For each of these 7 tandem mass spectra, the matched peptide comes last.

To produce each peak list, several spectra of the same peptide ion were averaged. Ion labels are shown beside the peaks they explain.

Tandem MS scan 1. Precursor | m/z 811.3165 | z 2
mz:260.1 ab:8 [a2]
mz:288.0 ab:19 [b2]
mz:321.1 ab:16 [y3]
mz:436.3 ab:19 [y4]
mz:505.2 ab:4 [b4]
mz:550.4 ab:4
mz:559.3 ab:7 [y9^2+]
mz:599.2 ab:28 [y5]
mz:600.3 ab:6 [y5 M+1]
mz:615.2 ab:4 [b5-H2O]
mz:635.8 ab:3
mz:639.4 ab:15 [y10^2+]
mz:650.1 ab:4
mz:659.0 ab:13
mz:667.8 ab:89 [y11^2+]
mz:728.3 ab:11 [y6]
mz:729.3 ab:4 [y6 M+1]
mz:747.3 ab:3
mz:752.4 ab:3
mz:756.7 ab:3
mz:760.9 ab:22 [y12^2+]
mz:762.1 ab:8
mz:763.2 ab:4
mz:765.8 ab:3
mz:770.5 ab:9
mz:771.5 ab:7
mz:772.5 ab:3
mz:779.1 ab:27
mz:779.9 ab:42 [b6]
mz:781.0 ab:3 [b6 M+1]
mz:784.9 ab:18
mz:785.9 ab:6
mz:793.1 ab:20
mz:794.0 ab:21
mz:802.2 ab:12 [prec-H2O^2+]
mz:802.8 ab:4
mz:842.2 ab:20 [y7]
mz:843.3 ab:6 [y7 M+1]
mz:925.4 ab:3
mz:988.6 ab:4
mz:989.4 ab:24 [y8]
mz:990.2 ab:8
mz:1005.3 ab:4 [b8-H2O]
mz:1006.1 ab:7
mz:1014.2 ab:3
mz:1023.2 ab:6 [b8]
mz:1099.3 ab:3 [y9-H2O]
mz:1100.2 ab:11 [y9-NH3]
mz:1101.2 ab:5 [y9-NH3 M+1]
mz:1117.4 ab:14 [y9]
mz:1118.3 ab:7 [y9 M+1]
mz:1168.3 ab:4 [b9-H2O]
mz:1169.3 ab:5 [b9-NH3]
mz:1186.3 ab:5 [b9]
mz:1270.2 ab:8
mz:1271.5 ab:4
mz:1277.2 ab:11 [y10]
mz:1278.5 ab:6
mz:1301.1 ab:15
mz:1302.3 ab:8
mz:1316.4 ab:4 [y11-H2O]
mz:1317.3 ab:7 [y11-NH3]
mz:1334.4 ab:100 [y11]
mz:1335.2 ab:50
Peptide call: TWGC[Carbamidomethyl]QM[Oxidation]NEYDSSK [99%]
Chemical formula: C66H96N18O26S2
Residues the ladder does not order: S11-K13

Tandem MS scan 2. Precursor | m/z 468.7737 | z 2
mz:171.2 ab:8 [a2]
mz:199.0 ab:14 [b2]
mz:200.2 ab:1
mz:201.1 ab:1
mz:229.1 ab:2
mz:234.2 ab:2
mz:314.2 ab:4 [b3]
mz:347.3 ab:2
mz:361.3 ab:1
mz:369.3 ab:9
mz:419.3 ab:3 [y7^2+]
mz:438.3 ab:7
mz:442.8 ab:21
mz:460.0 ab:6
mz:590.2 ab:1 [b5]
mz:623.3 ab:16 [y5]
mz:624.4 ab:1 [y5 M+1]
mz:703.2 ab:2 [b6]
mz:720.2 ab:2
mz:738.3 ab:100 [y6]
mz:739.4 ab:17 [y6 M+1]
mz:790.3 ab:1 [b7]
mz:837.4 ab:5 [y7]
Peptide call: VVDYLISK [99%]
Chemical formula: C44H73N9O13
Residues the ladder does not order: Y4-L5

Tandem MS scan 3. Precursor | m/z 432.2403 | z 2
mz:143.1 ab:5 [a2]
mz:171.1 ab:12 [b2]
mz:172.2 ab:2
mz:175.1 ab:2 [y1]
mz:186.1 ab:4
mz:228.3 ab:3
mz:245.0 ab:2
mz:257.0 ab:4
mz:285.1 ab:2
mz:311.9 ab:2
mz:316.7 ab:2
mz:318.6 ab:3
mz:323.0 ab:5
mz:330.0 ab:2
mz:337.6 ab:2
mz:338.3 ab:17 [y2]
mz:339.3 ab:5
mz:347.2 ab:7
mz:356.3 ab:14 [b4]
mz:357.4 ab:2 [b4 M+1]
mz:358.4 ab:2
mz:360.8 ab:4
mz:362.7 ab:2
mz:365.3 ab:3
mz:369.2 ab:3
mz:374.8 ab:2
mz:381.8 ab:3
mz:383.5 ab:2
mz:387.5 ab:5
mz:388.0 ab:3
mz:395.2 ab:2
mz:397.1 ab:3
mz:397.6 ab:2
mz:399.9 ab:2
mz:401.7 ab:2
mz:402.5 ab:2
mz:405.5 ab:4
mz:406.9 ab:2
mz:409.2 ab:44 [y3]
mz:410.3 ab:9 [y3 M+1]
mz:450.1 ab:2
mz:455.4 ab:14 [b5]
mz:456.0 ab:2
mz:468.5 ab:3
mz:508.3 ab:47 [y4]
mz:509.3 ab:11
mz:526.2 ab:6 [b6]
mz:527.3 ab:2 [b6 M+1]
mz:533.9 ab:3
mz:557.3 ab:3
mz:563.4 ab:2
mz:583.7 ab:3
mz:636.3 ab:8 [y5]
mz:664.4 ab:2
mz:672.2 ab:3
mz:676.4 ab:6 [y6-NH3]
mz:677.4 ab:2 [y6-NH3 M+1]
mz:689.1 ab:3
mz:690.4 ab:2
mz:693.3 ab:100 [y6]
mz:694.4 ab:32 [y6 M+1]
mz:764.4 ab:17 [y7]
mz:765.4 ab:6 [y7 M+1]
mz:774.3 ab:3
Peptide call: VAGQVAYR [99%]
Chemical formula: C38H62N12O11
Residues the ladder does not order: none

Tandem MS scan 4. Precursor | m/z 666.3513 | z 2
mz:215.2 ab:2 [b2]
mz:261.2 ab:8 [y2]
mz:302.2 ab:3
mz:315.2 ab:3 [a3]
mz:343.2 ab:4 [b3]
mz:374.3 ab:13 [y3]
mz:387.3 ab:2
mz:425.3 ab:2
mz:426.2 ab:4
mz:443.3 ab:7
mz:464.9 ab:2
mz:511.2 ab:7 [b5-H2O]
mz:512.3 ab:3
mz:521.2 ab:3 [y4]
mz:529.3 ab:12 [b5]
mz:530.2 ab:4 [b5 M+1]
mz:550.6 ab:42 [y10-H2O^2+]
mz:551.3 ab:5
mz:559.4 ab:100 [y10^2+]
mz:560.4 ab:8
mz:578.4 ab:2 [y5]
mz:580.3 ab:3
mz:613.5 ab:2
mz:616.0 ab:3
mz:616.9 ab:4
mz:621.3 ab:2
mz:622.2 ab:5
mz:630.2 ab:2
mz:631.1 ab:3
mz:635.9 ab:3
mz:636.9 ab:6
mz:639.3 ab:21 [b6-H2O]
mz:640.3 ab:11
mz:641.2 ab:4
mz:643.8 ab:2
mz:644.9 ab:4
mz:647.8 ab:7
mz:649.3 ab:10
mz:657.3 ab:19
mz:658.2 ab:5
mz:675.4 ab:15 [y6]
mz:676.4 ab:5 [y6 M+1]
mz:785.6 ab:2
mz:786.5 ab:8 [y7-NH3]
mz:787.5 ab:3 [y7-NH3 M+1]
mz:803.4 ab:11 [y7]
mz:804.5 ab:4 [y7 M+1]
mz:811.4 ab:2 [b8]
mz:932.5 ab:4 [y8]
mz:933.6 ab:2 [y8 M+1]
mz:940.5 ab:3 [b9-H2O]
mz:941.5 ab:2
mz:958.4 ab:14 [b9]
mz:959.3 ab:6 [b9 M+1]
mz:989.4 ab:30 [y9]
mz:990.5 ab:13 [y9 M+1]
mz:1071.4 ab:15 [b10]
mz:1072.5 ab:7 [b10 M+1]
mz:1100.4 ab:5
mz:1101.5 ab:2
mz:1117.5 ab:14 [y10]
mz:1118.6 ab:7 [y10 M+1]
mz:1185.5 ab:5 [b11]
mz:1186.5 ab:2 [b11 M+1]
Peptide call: TIQGEQPGFINK [99%]
Chemical formula: C59H94N16O19
Residues the ladder does not order: T1-I2

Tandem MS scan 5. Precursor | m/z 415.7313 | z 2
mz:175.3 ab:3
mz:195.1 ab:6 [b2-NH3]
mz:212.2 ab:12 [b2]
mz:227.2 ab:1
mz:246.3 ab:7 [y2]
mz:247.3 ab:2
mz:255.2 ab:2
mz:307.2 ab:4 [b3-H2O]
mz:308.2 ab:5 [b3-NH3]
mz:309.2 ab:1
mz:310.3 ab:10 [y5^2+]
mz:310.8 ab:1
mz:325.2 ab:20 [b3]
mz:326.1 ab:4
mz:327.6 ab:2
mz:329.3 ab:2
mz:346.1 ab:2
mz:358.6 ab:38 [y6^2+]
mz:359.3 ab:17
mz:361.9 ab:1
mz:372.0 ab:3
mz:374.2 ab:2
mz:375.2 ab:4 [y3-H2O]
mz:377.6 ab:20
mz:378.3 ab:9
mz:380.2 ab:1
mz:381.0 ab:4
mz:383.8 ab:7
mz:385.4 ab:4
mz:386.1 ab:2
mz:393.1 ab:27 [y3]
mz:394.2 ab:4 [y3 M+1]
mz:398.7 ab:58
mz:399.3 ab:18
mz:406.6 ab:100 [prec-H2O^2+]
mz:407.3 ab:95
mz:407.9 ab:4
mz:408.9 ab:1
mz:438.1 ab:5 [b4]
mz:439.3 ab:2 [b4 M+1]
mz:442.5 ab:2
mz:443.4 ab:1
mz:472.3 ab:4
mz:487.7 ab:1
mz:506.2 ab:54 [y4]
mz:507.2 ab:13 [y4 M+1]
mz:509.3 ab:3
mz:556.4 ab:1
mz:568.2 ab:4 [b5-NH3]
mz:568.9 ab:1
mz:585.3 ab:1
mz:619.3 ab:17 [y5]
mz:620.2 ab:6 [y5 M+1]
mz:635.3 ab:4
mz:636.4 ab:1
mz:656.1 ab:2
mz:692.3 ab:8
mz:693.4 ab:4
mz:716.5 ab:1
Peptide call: NPLLM[Oxidation]AR [99%]
Chemical formula: C35H63N11O10S
Residues the ladder does not order: A6-R7

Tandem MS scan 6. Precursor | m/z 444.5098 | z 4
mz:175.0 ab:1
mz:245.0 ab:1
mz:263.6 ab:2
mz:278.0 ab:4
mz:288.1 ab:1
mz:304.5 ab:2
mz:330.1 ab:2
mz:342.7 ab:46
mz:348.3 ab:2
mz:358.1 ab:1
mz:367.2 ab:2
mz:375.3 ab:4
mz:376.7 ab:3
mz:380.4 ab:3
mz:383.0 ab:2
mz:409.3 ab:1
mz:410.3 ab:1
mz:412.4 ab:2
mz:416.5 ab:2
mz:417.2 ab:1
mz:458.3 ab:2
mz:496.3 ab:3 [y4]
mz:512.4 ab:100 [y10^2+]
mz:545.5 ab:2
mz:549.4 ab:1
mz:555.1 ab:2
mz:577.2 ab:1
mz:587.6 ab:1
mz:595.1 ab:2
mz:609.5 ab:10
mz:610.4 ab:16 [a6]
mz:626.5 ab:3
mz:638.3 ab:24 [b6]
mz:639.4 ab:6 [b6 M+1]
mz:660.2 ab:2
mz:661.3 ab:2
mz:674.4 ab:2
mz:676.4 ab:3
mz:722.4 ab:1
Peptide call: SPNILLIPGTSSVAHLR [99%]
Chemical formula: C79H135N23O23
Residues the ladder does not order: S1-L6, P8-V13, A14-R17

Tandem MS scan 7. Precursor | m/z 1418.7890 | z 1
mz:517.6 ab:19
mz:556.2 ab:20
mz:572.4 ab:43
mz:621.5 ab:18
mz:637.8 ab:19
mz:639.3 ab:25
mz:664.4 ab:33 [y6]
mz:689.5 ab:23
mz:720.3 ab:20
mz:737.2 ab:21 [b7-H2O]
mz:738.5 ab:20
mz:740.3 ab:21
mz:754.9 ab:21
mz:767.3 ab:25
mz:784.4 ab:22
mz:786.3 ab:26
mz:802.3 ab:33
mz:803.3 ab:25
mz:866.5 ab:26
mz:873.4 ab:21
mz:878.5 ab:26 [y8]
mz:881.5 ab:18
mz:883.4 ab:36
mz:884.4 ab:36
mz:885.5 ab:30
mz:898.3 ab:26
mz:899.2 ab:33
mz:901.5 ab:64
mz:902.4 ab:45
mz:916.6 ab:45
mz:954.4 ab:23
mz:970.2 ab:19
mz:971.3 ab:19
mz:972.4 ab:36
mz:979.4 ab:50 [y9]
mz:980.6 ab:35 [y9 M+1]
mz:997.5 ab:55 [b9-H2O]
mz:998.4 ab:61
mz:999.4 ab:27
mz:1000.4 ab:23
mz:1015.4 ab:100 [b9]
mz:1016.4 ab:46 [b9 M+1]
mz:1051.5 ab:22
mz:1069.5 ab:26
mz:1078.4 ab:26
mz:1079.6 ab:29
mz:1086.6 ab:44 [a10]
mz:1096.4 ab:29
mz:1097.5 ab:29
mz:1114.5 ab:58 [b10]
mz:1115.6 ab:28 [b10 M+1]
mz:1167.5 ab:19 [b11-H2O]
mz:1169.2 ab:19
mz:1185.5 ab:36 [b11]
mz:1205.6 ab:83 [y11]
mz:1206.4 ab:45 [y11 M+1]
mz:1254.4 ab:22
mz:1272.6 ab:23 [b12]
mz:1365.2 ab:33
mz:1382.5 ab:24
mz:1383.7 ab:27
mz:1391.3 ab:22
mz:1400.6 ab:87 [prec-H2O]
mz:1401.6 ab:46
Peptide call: VNPETTLFLVASK [99%]
Chemical formula: C65H107N15O20
Residues the ladder does not order: V1-N2, P3-E4, T6-L7, F8-L9

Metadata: The sample comes from Escherichia coli. Note that fragmentation was by CID. Fragment tolerance: 0.5 m/z.